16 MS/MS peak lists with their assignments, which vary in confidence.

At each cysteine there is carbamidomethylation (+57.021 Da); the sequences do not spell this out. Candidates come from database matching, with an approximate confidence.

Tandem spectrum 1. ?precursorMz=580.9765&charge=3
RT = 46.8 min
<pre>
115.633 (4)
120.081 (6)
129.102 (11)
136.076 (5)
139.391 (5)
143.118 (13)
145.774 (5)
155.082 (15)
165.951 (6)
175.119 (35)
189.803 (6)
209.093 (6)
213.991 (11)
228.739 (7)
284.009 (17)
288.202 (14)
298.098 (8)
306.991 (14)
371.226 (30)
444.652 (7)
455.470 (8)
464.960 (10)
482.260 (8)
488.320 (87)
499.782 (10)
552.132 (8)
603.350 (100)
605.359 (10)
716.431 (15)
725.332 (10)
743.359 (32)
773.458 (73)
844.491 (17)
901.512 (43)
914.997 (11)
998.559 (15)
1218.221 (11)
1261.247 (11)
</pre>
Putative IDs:
1. KELDQEPGAGLDSLIR | 0.99
Mods: none
Matched intensity: 69%
Organism: Homo sapiens
Precursor neutral mass: 1739.908 Da
Fragment assignments:
m/z 155.082: int PG
m/z 175.119: y1
m/z 288.202: y2
m/z 371.226: b3
m/z 488.320: y4
m/z 499.782: y10++
m/z 603.350: y5
m/z 716.431: y6
m/z 743.359: b6
m/z 773.458: y7
m/z 844.491: y8
m/z 901.512: y9
m/z 998.559: y10

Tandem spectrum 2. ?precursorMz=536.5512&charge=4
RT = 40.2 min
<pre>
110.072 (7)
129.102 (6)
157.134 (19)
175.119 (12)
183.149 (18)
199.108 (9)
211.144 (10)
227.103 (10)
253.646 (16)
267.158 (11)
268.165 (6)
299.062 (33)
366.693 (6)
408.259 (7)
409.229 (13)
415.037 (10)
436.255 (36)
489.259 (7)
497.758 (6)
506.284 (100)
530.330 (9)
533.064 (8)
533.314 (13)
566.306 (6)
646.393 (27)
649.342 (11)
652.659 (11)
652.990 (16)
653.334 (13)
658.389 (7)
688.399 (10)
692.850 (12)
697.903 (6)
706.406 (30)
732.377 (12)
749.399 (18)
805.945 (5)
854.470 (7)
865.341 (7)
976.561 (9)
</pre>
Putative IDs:
1. PLGPAPLLSPRPSQPEPPHR | 0.99
Mods: none
Matched intensity: 67%
Organism: Homo sapiens
Precursor neutral mass: 2142.176 Da
Fragment assignments:
m/z 110.072: imm(H)
m/z 175.119: y1
m/z 183.149: a2
m/z 199.108: int PE-CO
m/z 211.144: b2
m/z 227.103: int PE
m/z 253.646: y4++
m/z 268.165: b3
m/z 366.693: y6++
m/z 408.259: a5
m/z 409.229: y3
m/z 436.255: b5
m/z 489.259: y4-NH3
m/z 506.284: y4
m/z 533.314: b6
m/z 566.306: int PRPSQ
m/z 646.393: b7
m/z 649.342: y11++
m/z 706.406: b14++
m/z 732.377: y6
m/z 749.399: y13++
m/z 805.945: y14++
m/z 854.470: y15++

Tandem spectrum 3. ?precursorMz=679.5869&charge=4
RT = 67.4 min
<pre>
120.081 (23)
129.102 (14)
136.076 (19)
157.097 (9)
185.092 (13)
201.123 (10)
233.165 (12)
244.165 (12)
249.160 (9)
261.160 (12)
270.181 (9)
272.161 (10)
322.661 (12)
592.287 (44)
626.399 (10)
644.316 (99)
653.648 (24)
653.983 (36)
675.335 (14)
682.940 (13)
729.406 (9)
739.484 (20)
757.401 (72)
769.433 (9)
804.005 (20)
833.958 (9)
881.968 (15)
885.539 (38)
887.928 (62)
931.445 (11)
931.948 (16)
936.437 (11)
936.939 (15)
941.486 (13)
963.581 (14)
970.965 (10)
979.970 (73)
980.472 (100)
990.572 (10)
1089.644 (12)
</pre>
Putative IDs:
1. RPFNEIPSPGDNGWLNLYHFWR | 0.60
2. something unlisted | 0.40
Precursor neutral mass: 2714.318 Da
Fragment assignments:
m/z 120.081: imm(F)
m/z 136.076: imm(Y)
m/z 157.097: int PS-CO
m/z 185.092: int PS
m/z 322.661: b5++
m/z 592.287: y14+++
m/z 644.316: b5
m/z 653.648: y16+++
m/z 653.983: y16+++ M+1
m/z 675.335: p-NH3++++
m/z 729.406: a6
m/z 757.401: b6
m/z 887.928: y14++
m/z 931.445: y15++
m/z 931.948: y15++ M+1
m/z 941.486: b8
m/z 970.965: y16-H2O++
m/z 979.970: y16++
m/z 980.472: y16++ M+1

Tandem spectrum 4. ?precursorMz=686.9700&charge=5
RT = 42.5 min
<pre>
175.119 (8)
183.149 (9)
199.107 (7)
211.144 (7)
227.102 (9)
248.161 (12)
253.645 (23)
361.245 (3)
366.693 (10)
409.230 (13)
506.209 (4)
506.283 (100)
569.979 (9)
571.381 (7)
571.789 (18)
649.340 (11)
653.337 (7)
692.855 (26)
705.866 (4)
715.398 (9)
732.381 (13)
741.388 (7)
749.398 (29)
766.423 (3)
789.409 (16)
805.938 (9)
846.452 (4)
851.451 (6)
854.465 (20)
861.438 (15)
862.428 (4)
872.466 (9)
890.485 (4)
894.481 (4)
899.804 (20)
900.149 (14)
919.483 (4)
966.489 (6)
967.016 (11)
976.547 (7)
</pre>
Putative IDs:
1. (+42.01)-RPVPPLKGSPGCPLGPAPLLSPRPSQPEPPHR | 0.90
Mods: acetylation on the N-terminus
Matched intensity: 63%
Organism: Homo sapiens
Precursor neutral mass: 3429.814 Da
Fragment assignments:
m/z 175.119: y1
m/z 183.149: int PL-CO
m/z 199.107: int PE-CO
m/z 211.144: int PL
m/z 227.102: int PE
m/z 253.645: y4++
m/z 366.693: y6++
m/z 409.230: y3
m/z 506.283: y4
m/z 569.979: y15+++
m/z 649.340: y11++
m/z 692.855: y12++
m/z 732.381: y6
m/z 749.398: y13++
m/z 805.938: y14++
m/z 854.465: y15++
m/z 967.016: y18++

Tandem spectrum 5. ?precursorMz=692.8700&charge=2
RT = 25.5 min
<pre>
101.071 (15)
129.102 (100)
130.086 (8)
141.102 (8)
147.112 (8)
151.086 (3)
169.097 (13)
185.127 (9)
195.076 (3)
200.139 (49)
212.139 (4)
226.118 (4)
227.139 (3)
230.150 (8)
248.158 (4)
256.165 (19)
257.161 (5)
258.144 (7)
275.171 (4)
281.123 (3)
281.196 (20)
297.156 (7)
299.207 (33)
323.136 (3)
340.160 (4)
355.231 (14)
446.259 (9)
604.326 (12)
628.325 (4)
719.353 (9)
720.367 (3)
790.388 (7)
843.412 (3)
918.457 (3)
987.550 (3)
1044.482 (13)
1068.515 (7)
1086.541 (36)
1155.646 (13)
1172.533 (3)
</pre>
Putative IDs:
1. (+42.01)-KQPAKADESIQK | 0.45
2. KQPAK(+42.01)ADESIQK | 0.35
3. K(+42.01)QPAKADESIQK | 0.10
The fragments leave the site open.
Precursor neutral mass: 1383.725 Da
Fragment assignments (best match):
m/z 101.071: imm(Q)
m/z 129.102: y1-H2O
m/z 130.086: y1-NH3
m/z 147.112: y1
m/z 257.161: y2-H2O
m/z 258.144: y2-NH3
m/z 275.171: y2
m/z 604.326: y5
m/z 719.353: y6
m/z 790.388: y7

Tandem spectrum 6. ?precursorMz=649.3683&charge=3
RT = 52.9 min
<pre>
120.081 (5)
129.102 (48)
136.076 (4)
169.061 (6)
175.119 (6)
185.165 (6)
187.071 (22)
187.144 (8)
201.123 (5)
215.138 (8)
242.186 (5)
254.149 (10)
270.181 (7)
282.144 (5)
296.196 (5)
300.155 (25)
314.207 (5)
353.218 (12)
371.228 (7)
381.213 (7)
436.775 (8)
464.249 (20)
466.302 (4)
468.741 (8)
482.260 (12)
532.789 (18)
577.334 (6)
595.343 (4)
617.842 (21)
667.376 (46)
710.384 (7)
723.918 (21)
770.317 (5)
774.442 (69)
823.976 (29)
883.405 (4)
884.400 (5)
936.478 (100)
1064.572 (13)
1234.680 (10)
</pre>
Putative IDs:
1. EGIVTIVGLKPETTYAVR | 0.99
Mods: none
Matched intensity: 78%
Organism: Homo sapiens
Precursor neutral mass: 1945.083 Da
Fragment assignments:
m/z 136.076: imm(Y)
m/z 169.061: b2-H2O
m/z 175.119: y1
m/z 187.071: b2
m/z 187.144: int TI-CO
m/z 201.123: int VT
m/z 215.138: int TI
m/z 242.186: int LK
m/z 270.181: int GIV
m/z 282.144: b3-H2O
m/z 296.196: int IVT-H2O
m/z 300.155: b3
m/z 314.207: int IVT
m/z 371.228: int GIVT
m/z 381.213: b4-H2O
m/z 468.741: y8++
m/z 482.260: b5-H2O
m/z 532.789: y9++
m/z 595.343: b6-H2O
m/z 617.842: y11++
m/z 667.376: y12++
m/z 710.384: y6
m/z 723.918: y13++
m/z 774.442: y14++
m/z 823.976: y15++
m/z 936.478: y8
m/z 1064.572: y9
m/z 1234.680: y11

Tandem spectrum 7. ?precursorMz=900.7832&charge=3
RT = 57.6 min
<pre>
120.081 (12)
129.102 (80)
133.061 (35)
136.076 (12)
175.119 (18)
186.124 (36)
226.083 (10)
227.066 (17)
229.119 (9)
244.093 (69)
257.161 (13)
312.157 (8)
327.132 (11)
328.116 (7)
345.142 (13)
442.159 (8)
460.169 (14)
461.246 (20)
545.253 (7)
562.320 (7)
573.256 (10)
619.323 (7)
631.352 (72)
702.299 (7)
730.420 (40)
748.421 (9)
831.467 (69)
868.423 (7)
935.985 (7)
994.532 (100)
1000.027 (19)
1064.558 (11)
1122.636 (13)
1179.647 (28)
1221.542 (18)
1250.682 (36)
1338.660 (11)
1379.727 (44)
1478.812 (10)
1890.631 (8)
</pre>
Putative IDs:
1. DQTDLEKYNNVEAGKYTVGLGQTR as its M+1 isotope | 0.90
Mods: none
Matched intensity: 76%
Organism: Homo sapiens
Precursor neutral mass: 2699.328 Da (M+1 peak)
Fragment assignments:
m/z 136.076: imm(Y)
m/z 175.119: y1
m/z 186.124: int GK
m/z 226.083: b2-H2O
m/z 227.066: b2-NH3
m/z 229.119: int DL
m/z 244.093: b2
m/z 257.161: int AGK
m/z 327.132: b3-H2O
m/z 328.116: b3-NH3
m/z 345.142: b3
m/z 442.159: b4-H2O
m/z 460.169: b4
m/z 461.246: y4
m/z 545.253: a5
m/z 573.256: b5
m/z 631.352: y6
m/z 702.299: b6
m/z 730.420: y7
m/z 831.467: y8
m/z 994.532: y9
m/z 1122.636: y10
m/z 1179.647: y11
m/z 1221.542: b10
m/z 1250.682: y12
m/z 1379.727: y13
m/z 1478.812: y14

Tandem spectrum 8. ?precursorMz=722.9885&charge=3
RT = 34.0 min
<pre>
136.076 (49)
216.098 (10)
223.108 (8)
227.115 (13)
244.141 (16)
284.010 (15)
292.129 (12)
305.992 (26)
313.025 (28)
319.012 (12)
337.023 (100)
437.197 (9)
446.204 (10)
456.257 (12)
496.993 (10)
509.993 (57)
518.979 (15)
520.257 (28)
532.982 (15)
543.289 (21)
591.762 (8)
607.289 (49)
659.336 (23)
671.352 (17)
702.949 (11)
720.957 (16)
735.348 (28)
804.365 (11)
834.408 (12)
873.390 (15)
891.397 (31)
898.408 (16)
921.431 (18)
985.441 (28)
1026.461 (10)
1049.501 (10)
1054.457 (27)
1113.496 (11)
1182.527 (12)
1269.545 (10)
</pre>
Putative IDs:
1. SRPGYENSYQSYQSPTM(+15.99)R | 0.99
Mods: oxidation on M17
Matched intensity: 57%
Organism: Homo sapiens
Precursor neutral mass: 2165.944 Da
Fragment assignments:
m/z 136.076: imm(Y)
m/z 216.098: int QS
m/z 227.115: b2-NH3
m/z 244.141: b2
m/z 292.129: int YQ
m/z 437.197: b8-H2O++
m/z 446.204: b8++
m/z 456.257: y4-CH4SO
m/z 520.257: y4
m/z 543.289: y5-CH4SO
m/z 591.762: b10++
m/z 607.289: y5
m/z 671.352: y6-CH4SO
m/z 735.348: y6
m/z 804.365: b7
m/z 834.408: y7-CH4SO
m/z 873.390: b8-H2O
m/z 891.397: b8
m/z 898.408: y7
m/z 985.441: y8
m/z 1026.461: a9
m/z 1049.501: y9-CH4SO
m/z 1054.457: b9
m/z 1113.496: y9
m/z 1182.527: b10
m/z 1269.545: b11

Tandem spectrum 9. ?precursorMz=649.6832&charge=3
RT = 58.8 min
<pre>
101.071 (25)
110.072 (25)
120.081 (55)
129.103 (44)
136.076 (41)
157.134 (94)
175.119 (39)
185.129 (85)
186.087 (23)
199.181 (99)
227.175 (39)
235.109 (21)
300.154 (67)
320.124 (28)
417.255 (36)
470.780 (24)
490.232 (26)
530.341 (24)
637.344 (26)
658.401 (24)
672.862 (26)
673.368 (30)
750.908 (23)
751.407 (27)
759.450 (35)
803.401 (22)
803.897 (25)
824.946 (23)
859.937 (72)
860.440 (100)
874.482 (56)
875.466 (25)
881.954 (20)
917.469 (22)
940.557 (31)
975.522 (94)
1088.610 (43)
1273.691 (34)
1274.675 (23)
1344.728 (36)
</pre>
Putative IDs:
1. LADFGVAGQLTDTQIKRN | 0.99
Mods: none
Matched intensity: 58%
Precursor neutral mass: 1946.028 Da
Fragment assignments:
m/z 101.071: imm(Q)
m/z 120.081: imm(F)
m/z 157.134: a2
m/z 185.129: b2
m/z 186.087: int GQ
m/z 300.154: b3
m/z 320.124: int DFG
m/z 417.255: y3
m/z 530.341: y4
m/z 637.344: y11++
m/z 658.401: y5
m/z 672.862: y12++
m/z 673.368: y12++ M+1
m/z 750.908: y14++
m/z 751.407: y14++ M+1
m/z 759.450: y6
m/z 874.482: y7
m/z 881.954: y16++
m/z 917.469: y17++
m/z 975.522: y8
m/z 1088.610: y9
m/z 1273.691: y11
m/z 1344.728: y12

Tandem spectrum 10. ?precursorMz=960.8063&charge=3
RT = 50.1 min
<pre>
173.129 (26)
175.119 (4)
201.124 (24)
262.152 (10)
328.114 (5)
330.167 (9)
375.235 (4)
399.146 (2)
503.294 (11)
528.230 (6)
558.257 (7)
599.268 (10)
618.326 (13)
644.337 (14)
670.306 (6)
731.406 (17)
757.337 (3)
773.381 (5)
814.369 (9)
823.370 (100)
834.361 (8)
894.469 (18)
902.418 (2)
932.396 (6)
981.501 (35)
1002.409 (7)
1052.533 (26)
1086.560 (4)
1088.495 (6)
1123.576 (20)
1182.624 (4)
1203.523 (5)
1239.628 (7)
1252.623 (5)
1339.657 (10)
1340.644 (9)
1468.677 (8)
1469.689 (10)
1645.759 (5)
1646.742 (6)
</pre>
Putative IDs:
1. (+43.01)-IQEETVAELRTVESEAASYLDQISR | 0.90
Mods: carbamylation on the N-terminus
Matched intensity: 37%
Organism: Homo sapiens
Precursor neutral mass: 2879.397 Da
Fragment assignments:
m/z 175.119: y1
m/z 262.152: y2
m/z 330.167: int ETV
m/z 375.235: y3
m/z 503.294: y4
m/z 618.326: y5
m/z 731.406: y6
m/z 894.469: y7
m/z 981.501: y8
m/z 1052.533: y9
m/z 1123.576: y10
m/z 1252.623: y11
m/z 1339.657: y12

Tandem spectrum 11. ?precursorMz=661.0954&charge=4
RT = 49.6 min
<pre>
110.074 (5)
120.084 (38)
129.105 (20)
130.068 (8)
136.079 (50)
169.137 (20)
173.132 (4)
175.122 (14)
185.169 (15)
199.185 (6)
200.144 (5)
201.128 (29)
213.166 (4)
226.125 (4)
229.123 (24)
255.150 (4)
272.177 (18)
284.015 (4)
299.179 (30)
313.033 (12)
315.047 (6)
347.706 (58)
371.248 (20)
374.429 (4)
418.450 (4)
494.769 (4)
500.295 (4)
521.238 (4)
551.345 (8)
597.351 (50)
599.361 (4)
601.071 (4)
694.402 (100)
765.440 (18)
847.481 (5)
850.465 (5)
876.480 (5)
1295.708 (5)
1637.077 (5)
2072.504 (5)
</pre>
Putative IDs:
1. VKLNDGHFMPVLGFGTYAPPEVPR | 0.60
2. something unlisted | 0.40
Precursor neutral mass: 2640.352 Da
Fragment assignments:
m/z 110.074: imm(H)
m/z 120.084: imm(F)
m/z 175.122: y1
m/z 255.150: y2-NH3
m/z 272.177: y2
m/z 694.402: y6
m/z 765.440: y7

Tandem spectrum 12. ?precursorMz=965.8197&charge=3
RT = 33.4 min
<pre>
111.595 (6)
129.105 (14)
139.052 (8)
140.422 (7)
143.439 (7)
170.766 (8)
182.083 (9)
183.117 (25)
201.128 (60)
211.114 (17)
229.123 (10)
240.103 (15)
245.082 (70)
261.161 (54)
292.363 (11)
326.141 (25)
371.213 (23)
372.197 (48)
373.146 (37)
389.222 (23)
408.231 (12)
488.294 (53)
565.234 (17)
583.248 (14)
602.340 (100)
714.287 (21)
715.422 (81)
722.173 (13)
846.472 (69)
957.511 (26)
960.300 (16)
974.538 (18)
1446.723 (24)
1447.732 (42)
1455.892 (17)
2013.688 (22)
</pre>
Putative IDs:
1. TVAAIFRGRMSMKEVDEQMLNVQNK | 0.60
2. something unlisted | 0.40
Precursor neutral mass: 2894.437 Da
Fragment assignments:
m/z 715.422: y6

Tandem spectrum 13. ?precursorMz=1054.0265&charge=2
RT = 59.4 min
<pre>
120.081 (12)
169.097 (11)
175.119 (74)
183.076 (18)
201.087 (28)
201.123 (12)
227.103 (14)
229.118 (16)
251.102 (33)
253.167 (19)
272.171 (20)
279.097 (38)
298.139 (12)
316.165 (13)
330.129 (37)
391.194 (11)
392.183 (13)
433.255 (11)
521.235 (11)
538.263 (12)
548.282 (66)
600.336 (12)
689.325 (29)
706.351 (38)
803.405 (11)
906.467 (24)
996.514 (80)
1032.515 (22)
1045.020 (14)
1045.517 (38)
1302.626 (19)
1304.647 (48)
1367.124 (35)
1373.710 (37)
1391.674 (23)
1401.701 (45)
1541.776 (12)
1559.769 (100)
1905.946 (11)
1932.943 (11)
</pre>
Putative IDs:
1. DYIRPASPATETVPAFSER | 0.99
Mods: none
Matched intensity: 76%
Organism: Homo sapiens
Precursor neutral mass: 2106.038 Da
Fragment assignments:
m/z 120.081: imm(F)
m/z 169.097: int PA
m/z 175.119: y1
m/z 201.123: int TV
m/z 251.102: a2
m/z 279.097: b2
m/z 316.165: int PAF
m/z 391.194: y3
m/z 392.183: b3
m/z 433.255: int YIR
m/z 521.235: y4-NH3
m/z 538.263: y4
m/z 548.282: b4
m/z 689.325: y6-NH3
m/z 706.351: y6
m/z 803.405: b7
m/z 906.467: y8
m/z 996.514: y18++
m/z 1045.020: p-H2O++
m/z 1045.517: p-NH3++
m/z 1302.626: b12
m/z 1304.647: y12
m/z 1373.710: a13
m/z 1391.674: y13
m/z 1401.701: b13
m/z 1559.769: y15
m/z 1932.943: b18

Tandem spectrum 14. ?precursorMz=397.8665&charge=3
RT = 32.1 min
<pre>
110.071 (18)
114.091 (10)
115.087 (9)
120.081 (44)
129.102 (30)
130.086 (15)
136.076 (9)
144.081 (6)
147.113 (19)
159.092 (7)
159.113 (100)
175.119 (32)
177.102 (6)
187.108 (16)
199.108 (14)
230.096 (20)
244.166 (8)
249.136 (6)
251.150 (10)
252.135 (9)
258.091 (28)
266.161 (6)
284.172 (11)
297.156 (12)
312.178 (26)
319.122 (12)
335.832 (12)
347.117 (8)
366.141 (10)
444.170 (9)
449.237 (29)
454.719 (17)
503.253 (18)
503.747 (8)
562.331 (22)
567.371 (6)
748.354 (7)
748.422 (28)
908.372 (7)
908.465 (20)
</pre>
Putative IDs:
1. SVPCWLHHR | 0.99
Mods: only the fixed ones
Matched intensity: 50%
Organism: Homo sapiens
Precursor neutral mass: 1190.578 Da
Fragment assignments:
m/z 110.071: imm(H)
m/z 159.092: imm(W)
m/z 159.113: a2
m/z 175.119: y1
m/z 187.108: b2
m/z 230.096: int PC-CO
m/z 251.150: int LH
m/z 258.091: int PC
m/z 312.178: y2
m/z 319.122: int CW-CO
m/z 335.832: y7+++
m/z 347.117: int CW
m/z 444.170: int PCW
m/z 449.237: y3
m/z 454.719: y6++

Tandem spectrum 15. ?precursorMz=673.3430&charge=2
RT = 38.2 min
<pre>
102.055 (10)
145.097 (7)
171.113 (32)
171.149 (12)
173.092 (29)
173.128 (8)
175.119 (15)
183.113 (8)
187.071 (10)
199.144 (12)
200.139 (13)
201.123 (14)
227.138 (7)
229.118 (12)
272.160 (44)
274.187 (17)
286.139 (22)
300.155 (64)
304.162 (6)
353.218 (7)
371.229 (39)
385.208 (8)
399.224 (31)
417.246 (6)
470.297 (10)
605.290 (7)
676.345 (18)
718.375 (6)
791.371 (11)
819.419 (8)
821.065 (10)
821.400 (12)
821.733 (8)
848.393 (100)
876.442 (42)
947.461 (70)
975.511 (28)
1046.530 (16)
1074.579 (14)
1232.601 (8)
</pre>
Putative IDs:
1. LGEVVGDCVLER | 0.99
Mods: only the fixed ones
Matched intensity: 70%
Organism: Homo sapiens
Precursor neutral mass: 1344.671 Da
Fragment assignments:
m/z 102.055: imm(E)
m/z 171.113: b2
m/z 171.149: int VV-CO
m/z 175.119: y1
m/z 187.071: int GE
m/z 199.144: int VV
m/z 201.123: int EV-CO
m/z 229.118: int EV
m/z 272.160: a3
m/z 286.139: int GEV
m/z 300.155: b3
m/z 304.162: y2
m/z 371.229: a4
m/z 385.208: int GEVV
m/z 399.224: b4
m/z 417.246: y3
m/z 676.345: y5
m/z 791.371: y6
m/z 848.393: y7
m/z 947.461: y8
m/z 1046.530: y9
m/z 1232.601: y11

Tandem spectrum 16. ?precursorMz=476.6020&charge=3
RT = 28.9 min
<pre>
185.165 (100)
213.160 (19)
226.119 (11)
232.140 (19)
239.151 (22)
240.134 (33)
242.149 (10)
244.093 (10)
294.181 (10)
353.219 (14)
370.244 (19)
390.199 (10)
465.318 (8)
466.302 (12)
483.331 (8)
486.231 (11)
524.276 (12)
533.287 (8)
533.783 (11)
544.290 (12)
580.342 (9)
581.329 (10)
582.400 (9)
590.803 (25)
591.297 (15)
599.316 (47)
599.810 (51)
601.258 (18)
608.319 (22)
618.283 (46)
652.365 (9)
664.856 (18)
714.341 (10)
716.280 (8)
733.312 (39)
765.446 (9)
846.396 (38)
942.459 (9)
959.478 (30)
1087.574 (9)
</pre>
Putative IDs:
1. VIQKILDGGNKEN | 0.99
Mods: none
Matched intensity: 69%
Organism: Homo sapiens
Precursor neutral mass: 1426.784 Da
Fragment assignments:
m/z 185.165: a2
m/z 213.160: b2
m/z 242.149: int IQ
m/z 244.093: y2-H2O
m/z 370.244: int IQK
m/z 390.199: y3
m/z 483.331: int IQKI
m/z 486.231: y4-H2O
m/z 544.290: y10++
m/z 582.400: b5
m/z 599.316: y11-H2O++
m/z 599.810: y11-NH3++
m/z 601.258: y6-NH3
m/z 608.319: y11++
m/z 618.283: y6
m/z 664.856: y12++
m/z 716.280: y7-NH3
m/z 733.312: y7
m/z 846.396: y8
m/z 942.459: y9-NH3
m/z 959.478: y9
m/z 1087.574: y10

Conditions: Organism: Homo sapiens. The experiment used HCD for fragmentation.